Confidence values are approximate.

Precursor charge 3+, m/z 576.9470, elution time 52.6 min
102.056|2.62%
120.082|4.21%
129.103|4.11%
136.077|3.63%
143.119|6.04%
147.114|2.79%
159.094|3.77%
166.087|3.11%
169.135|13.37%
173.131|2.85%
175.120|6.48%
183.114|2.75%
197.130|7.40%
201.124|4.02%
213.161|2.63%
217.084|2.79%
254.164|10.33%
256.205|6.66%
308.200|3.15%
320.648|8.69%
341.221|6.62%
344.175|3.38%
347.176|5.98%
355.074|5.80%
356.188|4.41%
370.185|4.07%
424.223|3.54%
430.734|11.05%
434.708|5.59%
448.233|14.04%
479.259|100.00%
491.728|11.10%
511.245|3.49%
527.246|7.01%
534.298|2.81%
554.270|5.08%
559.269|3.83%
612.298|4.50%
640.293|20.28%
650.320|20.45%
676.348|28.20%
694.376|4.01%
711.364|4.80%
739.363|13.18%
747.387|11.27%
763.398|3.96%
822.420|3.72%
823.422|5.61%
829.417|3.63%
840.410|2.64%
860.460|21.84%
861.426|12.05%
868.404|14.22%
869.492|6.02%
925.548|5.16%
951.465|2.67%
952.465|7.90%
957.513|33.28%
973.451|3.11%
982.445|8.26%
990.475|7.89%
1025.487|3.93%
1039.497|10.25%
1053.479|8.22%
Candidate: PRPC[Carbamidomethyl]EVENAVESWR
How sure: 0.99
Modified residues: carbamidomethylation on C4; Formula: C73H113N23O24S; Precursor error: +8.2 ppm; Matched intensity: 40%; Bond coverage: 9 of 13; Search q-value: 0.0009; Source protein: F-actin-capping protein subunit alpha-2 (CAPZA2, P47755); Protein's organism: Homo sapiens; Observed mass: 1727.819 Da; Specificity: one end was not made by the enzyme; Order not shown by the fragments: P1-R2, P3-C4, V10-E11, S12-W13
Marked peaks:
m/z 102.06: E immonium
m/z 159.09: W immonium
m/z 175.12: y1
m/z 254.16: b2
m/z 320.65: b5(2+)
m/z 344.18: y2-NH3
m/z 370.19: b6(2+)
m/z 434.71: b7(2+)
m/z 448.23: y3
m/z 491.73: b8(2+)
m/z 511.25: b4
m/z 527.25: b9(2+)
m/z 559.27: y4-H2O
m/z 612.30: a5
m/z 640.29: b5
m/z 676.35: y5
m/z 711.36: a6
m/z 739.36: b6
m/z 747.39: y6
m/z 840.41: a7
m/z 861.43: y7
m/z 868.40: b7
m/z 973.45: y8-NH3
m/z 982.45: b8
m/z 990.48: y8
m/z 1025.49: a9
m/z 1053.48: b9

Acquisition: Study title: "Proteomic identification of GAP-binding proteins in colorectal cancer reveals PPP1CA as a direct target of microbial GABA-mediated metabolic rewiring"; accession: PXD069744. Sample: Homo sapiens. Experimental condition: strain: RKO; material: cell lysate; health: colorectal cancer; treatment: glyceraldehyde 3-phosphate. Proteins were digested with trypsin. Instrument used: Orbitrap Fusion Lumos. Fragmentation used: HCD.